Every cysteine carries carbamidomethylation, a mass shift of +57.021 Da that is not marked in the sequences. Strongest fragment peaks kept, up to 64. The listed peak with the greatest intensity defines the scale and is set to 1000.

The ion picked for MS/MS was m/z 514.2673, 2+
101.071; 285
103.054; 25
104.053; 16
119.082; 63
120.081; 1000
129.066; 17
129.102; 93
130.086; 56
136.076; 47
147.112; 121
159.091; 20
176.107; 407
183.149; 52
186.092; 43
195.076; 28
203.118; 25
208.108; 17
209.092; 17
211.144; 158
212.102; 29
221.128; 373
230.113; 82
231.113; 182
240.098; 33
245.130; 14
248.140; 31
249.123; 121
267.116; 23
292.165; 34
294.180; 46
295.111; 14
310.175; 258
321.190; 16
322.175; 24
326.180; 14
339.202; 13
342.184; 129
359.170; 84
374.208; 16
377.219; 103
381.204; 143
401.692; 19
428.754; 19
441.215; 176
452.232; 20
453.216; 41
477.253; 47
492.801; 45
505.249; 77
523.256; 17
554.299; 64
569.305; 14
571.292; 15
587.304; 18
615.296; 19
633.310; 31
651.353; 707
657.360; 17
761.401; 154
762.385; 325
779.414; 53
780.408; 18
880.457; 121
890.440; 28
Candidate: FTQPLMYK - high
Mods: none; Intensity explained: 75%; Cleavages seen: 7 of 7; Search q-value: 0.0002; Precursor neutral mass: 1026.520 Da; Cleavage: one end was not made by the enzyme; Residues whose order the peaks leave open: none
Annotation: y1 147.112, y2 310.175, y3 441.215, y4 554.299, y5 651.353, y5(2+) 326.180, y6 779.414, y7 880.457, b2 249.123, y1-H2O 129.102, y1-NH3 130.086, y2-H2O 292.165, y6-NH3 762.385, b2-H2O 231.113, b3-H2O 359.170, b5-H2O 569.305, a2 221.128, int(PL-CO) 183.149, int(PL) 211.144, int(TQ-H2O) 212.102, int(TQ) 230.113, int(LM) 245.130, int(MY-CO) 267.116, int(MY) 295.111, int(QPL) 339.202, int(PLM) 342.184, int(PLMY) 505.249, Imm-Q 101.071, Imm-M 104.053, Imm-F 120.081, Imm-Y 136.076

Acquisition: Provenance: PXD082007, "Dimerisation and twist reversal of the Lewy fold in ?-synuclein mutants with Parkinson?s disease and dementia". Taxonomy: Homo sapiens. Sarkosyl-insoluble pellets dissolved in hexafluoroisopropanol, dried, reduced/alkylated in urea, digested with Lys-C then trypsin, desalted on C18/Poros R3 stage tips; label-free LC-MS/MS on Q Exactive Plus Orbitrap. Sample conditions: material: brain; extract: sarkosyl-insoluble fraction; method: label-free LC-MS/MS, Q Exactive Plus. The peptides come from proteins digested with trypsin. Fragmentation type: HCD.